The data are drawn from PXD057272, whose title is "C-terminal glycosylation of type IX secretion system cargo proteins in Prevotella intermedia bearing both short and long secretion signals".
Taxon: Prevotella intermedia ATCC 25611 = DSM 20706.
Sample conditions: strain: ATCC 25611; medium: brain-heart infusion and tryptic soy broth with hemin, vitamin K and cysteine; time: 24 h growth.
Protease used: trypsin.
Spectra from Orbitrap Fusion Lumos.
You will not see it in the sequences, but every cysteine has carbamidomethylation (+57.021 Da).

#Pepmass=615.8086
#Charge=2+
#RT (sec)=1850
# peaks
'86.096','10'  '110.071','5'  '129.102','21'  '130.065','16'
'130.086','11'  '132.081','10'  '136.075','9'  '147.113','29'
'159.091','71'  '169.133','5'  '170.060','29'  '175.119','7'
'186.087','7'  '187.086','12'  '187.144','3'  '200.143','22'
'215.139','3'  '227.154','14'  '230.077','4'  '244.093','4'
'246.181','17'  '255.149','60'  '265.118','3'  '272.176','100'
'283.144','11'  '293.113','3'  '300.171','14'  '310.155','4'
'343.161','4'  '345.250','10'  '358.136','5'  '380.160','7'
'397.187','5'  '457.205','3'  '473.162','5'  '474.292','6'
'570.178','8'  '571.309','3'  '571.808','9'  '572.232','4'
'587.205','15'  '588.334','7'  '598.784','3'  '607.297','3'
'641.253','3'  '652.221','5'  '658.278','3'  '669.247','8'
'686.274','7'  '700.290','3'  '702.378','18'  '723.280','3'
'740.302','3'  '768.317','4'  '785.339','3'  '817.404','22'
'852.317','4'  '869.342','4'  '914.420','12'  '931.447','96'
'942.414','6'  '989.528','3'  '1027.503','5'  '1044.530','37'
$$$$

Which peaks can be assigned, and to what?
272.176 = a2, 931.447 = y8, 159.091 = imm. W, 1044.530 = y9, 147.113 = y1, 817.404 = y7, 129.102 = y1-H2O, 702.378 = y6, 246.181 = y2, 300.171 = b2, 914.420 = y8-NH3, 130.086 = y1-NH3, 86.096 = imm. L/I, 345.250 = y3, 588.334 = y5, 474.292 = y4, 473.162 = DNNE internal, 358.136 = NNE internal, 1027.503 = y9-NH3, 397.187 = b3-NH3, 869.342 = b7-NH3, 244.093 = NE internal, 343.161 = LND internal, 230.077 = ND internal, 457.205 = LNDN internal, 607.297 = precursor-NH3++, 740.302 = b6-NH3, 571.309 = y5-NH3

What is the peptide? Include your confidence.
WLNDNNEVVK
Conf.: firm

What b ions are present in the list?
b2.

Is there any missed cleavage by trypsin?
Missed sites: 0.

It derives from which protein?
T9SS C-terminal target domain-containing protein (CUB97_06190, A0A2M8M9F7), residues 413 to 422; number of other genes with the same peptide: 10.